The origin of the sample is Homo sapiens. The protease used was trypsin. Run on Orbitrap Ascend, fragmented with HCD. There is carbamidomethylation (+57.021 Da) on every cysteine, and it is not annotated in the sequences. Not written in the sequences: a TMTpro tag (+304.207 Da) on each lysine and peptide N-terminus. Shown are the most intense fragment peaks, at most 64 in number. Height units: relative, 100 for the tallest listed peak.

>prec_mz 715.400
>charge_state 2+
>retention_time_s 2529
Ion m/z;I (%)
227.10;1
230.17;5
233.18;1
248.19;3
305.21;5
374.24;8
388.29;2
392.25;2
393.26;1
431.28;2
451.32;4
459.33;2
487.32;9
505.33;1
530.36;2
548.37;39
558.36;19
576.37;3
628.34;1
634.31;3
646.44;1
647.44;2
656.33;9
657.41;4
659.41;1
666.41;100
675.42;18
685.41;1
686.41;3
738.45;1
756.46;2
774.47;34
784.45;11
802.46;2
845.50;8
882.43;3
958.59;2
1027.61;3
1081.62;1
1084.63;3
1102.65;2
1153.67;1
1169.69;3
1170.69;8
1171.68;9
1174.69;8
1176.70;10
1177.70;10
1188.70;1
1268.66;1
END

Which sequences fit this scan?
#1 S(+79.97)LAPEPK, probability 99%

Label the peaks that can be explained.
precursor-H3PO4++ (666.41), y2 (548.37), y4 (774.47), b3-H3PO4 (558.36), b5-H3PO4 (784.45), b2-H3PO4 (487.32), b3 (656.33), y5 (845.50), whole tag (305.21), y1 (451.32), b5 (882.43), y6 (958.59), y4-H2O (756.46), y2-H2O (530.36), int(PE) (227.10), y3-H2O (659.41), a3 (628.34)